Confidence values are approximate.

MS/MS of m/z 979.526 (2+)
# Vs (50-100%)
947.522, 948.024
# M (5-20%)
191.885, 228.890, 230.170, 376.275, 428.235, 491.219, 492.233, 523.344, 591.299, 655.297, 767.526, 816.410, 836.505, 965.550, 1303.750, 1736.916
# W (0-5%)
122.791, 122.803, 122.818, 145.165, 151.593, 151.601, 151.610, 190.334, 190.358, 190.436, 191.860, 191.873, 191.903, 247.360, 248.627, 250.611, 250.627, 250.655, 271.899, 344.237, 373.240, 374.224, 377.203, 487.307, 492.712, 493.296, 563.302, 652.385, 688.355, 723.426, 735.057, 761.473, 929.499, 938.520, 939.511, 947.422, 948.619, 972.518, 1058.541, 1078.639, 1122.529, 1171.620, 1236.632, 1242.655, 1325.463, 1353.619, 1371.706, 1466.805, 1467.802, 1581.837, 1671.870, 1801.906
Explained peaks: precursor-CH4SO^2 13C 948.024, precursor-CH4SO^2 947.522, b2-CH4SO 428.235, intact tag 230.170, b2 492.233, y9 1303.750, y2 523.344, b3-CH4SO 591.299, y1 376.275, y5 836.505, b3 655.297, b5-CH4SO 816.410, y6 965.550, y4 723.426, y10 13C 1467.802, y10 1466.805, y3 652.385, b7-CH4SO 1058.541, b9-CH4SO 1242.655, b10-CH4SO 1371.706, b6-CH4SO 929.499, y11 1581.837, b8-CH4SO 1171.620, y7 1078.639, b7 1122.529, b1 377.203
Possible peptides: {"[TMT6plex]-M[Oxidation]DYPQLELAEFK[TMT6plex]": "99%"}
Modified residues: a TMT 6/10/11-plex tag on the N-terminus, oxidation on M1 and a TMT 6/10/11-plex tag on K12
Formula: C84[13C]8H142N16[15N]2O26S
Calculated mass: 1957.0272 Da
Intensity explained: 70%
Backbone bonds with an ion: 10 of 11
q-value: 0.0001

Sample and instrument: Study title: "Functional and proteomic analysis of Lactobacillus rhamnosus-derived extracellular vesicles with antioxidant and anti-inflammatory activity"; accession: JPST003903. Taxonomy: Lacticaseibacillus rhamnosus. enzyme=trypsin. The peptide ions were fragmented by HCD.